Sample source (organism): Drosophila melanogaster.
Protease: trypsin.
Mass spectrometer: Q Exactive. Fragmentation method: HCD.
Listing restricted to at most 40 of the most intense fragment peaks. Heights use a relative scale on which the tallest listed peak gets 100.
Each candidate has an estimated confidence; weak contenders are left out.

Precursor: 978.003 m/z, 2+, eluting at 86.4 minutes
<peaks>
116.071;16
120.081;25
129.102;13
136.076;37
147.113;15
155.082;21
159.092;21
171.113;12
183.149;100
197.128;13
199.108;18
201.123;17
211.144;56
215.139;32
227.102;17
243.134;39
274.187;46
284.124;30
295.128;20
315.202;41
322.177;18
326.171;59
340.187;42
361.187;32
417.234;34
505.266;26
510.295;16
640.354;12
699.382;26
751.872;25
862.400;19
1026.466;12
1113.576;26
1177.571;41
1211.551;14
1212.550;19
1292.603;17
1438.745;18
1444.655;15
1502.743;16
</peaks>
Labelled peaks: 147.113 y1 +K | 315.202 y3 +PA | 699.382 y6 +PTW | 1177.571 y10 | 1292.603 y11 +D | 1502.743 y13 +PI | 751.872 y13^2 | 243.134 b2 +EL | 340.187 b3 +P | 129.102 y1-H2O | 201.123 y2-NH3 | 1113.576 y10-CH4SO | 1438.745 y13-CH4SO | 322.177 b3-H2O | 215.139 a2 | 326.171 internal PID | 120.081 imm(F) | 159.092 imm(W)
Leading candidate: ELPLPIDPSM[Oxidation]FPTWPAK
Estimated confidence: 99%
Chemical formula: C93H139N19O25S; Bond coverage: 8 of 16; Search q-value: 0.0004; Protein: Serine/threonine-protein kinase PITSLRE (Pitslre, Q9VPC0); Protein positions: 853-869; Organism: Drosophila melanogaster; Neutral mass: 1953.991 Da; Order not fixed by the main ion series: E1-L2, P5-I6, P8-F11, P12-W14, P15-A16